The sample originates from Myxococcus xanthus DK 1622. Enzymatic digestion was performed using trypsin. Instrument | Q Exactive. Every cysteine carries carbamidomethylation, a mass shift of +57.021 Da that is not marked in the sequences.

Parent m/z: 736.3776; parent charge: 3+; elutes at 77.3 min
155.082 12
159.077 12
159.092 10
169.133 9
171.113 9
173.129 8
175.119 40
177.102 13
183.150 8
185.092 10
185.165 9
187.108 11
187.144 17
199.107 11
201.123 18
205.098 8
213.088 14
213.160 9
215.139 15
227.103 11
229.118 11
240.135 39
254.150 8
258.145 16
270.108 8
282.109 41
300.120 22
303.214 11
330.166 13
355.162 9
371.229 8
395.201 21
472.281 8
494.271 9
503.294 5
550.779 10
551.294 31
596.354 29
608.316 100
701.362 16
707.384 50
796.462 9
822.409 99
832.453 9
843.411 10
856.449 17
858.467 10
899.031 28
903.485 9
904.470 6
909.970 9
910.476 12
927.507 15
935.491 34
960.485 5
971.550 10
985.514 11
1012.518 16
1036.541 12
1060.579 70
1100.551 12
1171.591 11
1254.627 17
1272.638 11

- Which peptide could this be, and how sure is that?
  GTVLEKDLEDATIDVGGVGYR
Confidence: 0.99
Not ruled out: none in contention

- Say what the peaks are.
  159.077 [b2], 173.129 [TV-CO internal], 175.119 [y1], 185.165 [VL-CO internal], 187.144 [TI-CO internal], 201.123 [TV internal], 213.160 [VL internal], 215.139 [TI internal], 229.118 [DL internal], 240.135 [b3-H2O], 258.145 [b3], 330.166 [TID internal], 371.229 [b4], 395.201 [y3], 494.271 [y4], 550.779 [b10++], 551.294 [y5], 608.316 [y6], 707.384 [y7], 822.409 [y8], 935.491 [y9], 985.514 [b9], 1036.541 [y10], 1100.551 [b10], 1171.591 [b11], 1254.627 [b12-H2O], 1272.638 [b12]

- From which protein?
  Holliday junction branch migration complex subunit RuvA (ruvA, Q1D2J5), residues 7 to 27.

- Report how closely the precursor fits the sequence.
  The m/z should be 736.3779 in theory, so the error is -0.3 ppm.

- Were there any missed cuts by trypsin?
  1 missed, following K6.